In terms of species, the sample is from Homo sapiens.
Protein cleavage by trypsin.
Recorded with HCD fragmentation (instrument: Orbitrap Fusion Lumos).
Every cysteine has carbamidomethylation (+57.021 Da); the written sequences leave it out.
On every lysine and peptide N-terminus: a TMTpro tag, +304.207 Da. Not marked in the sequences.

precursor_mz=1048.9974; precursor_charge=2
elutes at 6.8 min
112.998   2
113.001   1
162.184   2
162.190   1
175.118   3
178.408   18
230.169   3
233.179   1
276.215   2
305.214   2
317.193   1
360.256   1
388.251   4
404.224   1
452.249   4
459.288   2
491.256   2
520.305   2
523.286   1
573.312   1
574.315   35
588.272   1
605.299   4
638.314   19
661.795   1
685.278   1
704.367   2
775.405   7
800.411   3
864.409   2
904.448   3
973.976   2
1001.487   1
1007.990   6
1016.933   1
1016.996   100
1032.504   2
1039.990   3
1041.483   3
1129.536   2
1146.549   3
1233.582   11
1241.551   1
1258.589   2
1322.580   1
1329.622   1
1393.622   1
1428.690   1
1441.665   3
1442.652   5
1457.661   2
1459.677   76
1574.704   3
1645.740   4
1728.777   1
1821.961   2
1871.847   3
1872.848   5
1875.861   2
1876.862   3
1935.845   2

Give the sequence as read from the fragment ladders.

The precursor m/z of 1048.9974 at charge 2+ translates to a neutral mass of 2095.980 Da.

y-ion ladder, read starting at the C-terminus, from H2O plus a proton (19.018):
y1 175.118: +156.100 = R
y3 317.193: +142.075 = perhaps A + A
y4 404.224: +87.031 = S
y5 491.256: +87.032 = S
y6 605.299: +114.043 = N
y7 704.367: +99.068 = V
y8 775.405: +71.038 = A
y9 904.448: +129.043 = E
y10 1032.504: +128.056 = Q
y11 1146.549: +114.045 = N
y12 1233.582: +87.033 = S
y14 1459.677: +226.095 = a gap, perhaps E + P
y15 1574.704: +115.027 = D
y16 1645.740: +71.036 = A
Interval from the last y ion to the full peptide (MH+): 451.25 = M(+15.99) with the terminal +304.21

b ions: N-terminus first, starting mass one proton (1.007):
b1 452.249: +451.242 = M(+15.99) with the terminal +304.21
b2 523.286: +71.037 = A
b3 638.314: +115.028 = D
b5 864.409: +226.095 = a gap, perhaps E + P
b ion 1322.580: +458.171 = residues not identified by this step
b ion 1393.622: +71.042 = A

Sequence with mass gaps: M[Oxidation]AD{226.095}SNQEAVNSS{142.075}R.

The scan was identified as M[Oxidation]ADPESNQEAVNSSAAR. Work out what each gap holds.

226.095 = PE (calculated 226.095)
142.075 = AA (calculated 142.074)
The peptide's calculated mass is 2095.977 Da.

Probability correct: 0.99
Fragment assignments: 175.12 -> y1 | 317.19 -> y3 | 404.22 -> y4 | 491.26 -> y5 | 605.30 -> y6 | 704.37 -> y7 | 775.41 -> y8 | 904.45 -> y9 | 1032.50 -> y10 | 1146.55 -> y11 | 1233.58 -> y12 | 1459.68 -> y14 | 1574.70 -> y15 | 1645.74 -> y16 | 452.25 -> b1 | 523.29 -> b2 | 638.31 -> b3 | 864.41 -> b5 | 1322.58 -> b9 | 1393.62 -> b10 | 588.27 -> y6-NH3 | 1441.67 -> y14-H2O | 1442.65 -> y14-NH3 | 459.29 -> b2-CH4SO | 574.32 -> b3-CH4SO | 800.41 -> b5-CH4SO | 1001.49 -> b7-CH4SO | 1129.54 -> b8-CH4SO | 1258.59 -> b9-CH4SO | 1329.62 -> b10-CH4SO | 1428.69 -> b11-CH4SO | 1017.00 -> p-CH4SO^2 | 1039.99 -> p-H2O^2 | 685.28 -> int PESNQE | 305.21 -> whole tag